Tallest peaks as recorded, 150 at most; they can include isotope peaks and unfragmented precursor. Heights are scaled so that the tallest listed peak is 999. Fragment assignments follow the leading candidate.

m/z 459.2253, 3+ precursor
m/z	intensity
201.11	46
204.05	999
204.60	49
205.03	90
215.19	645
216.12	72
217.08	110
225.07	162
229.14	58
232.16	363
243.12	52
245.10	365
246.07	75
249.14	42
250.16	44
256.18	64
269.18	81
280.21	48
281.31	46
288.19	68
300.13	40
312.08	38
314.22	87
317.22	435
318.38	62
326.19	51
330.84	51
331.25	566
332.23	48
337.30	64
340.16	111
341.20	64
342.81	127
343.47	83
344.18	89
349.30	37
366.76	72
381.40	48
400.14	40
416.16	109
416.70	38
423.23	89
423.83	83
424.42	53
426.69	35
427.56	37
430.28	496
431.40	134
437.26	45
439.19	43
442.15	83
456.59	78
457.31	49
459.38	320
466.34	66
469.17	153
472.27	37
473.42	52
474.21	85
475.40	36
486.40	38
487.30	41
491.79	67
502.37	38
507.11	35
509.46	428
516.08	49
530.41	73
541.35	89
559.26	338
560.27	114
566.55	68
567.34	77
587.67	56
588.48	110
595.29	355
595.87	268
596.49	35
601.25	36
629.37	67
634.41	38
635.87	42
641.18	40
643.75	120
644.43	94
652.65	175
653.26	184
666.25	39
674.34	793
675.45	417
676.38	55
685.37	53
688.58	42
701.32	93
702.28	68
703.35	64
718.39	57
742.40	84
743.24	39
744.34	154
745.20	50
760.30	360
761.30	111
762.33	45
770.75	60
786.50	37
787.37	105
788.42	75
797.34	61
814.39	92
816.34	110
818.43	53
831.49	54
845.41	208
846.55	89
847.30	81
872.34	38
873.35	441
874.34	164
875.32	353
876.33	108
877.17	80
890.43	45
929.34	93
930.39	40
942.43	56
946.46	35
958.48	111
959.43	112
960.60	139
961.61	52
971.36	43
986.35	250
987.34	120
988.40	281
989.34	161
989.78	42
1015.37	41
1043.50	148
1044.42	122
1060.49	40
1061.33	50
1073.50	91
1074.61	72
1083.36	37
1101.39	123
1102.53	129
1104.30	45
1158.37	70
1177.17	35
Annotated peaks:
y2+: 204.05
y3+: 317.22
y4+: 430.28
y7+: 831.49
y7++: 416.16
y9++: 509.46
y9+++: 340.16
y11++: 595.29
y12++: 653.26
b7+: 701.32
y4+ iso1: 431.40
Candidates, best first: {"ADGDADRNMILGK": "99%"}
Modified residues: none; Monoisotopic mass: 1374.6562 Da; Cleavages seen: 8 of 12; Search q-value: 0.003; Residues whose order the peaks leave open: G3-D4, A5-D6, N8-M9, G12-K13

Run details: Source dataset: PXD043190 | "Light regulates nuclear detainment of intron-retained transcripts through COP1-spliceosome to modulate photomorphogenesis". Material from Arabidopsis thaliana was analysed. Digestion: trypsin. The measurements used Orbitrap Fusion as the mass spectrometer and HCD for fragmentation. The fragment scans are low resolution (about ±0.5 m/z).